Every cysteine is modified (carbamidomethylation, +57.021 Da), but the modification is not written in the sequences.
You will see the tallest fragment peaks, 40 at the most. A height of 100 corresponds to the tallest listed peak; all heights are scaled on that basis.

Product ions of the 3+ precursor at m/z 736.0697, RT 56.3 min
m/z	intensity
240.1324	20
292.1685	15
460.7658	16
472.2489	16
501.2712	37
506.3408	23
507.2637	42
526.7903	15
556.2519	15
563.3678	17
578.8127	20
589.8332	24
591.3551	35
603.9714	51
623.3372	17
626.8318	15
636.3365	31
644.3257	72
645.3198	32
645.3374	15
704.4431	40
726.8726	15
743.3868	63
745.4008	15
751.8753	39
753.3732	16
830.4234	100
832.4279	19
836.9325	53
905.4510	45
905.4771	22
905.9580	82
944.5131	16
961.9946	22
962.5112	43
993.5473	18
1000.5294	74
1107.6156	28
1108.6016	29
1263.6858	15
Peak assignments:
y4+: 507.26
a6+: 563.37
y11++: 578.81
b6+: 591.36
b14-H2O++: 623.34
y13-H2O++: 626.83
y5+: 644.33
b7+: 704.44
y6+: 743.39
y15++: 751.88
y7+: 830.42
y17++: 836.93
y18++: 905.45
y18++ isotope: 905.96
y19++: 961.99
b10+: 993.55
y9+: 1000.53
b12+: 1107.62
b14+: 1263.69
Sequence: VALIHGITMGGGVGLSVHGQFR 0.99
Modified residues: none; Cleavages seen: 14 of 21; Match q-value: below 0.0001; Protein: 3-hydroxyisobutyryl-CoA hydrolase, mitochondrial (HIBCH, Q6NVY1); Location: 136-157; Species: Homo sapiens; Measured neutral mass: 2205.187 Da; Order not shown by the fragments: V1-L3, T8-G10, G19-R22

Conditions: Origin (species): Homo sapiens. Proteomic and phosphoproteomic profiling of esophagogastric junction adenocarcinoma tumors and paired normal adjacent tissues from patients. The design supports tumor versus normal adjacent tissue comparisons and comparison of proteomic subtypes among tumors. Sample details: material: esophagogastric junction tissue. The peptides come from proteins digested with trypsin. Mass spectrometer: autoflex.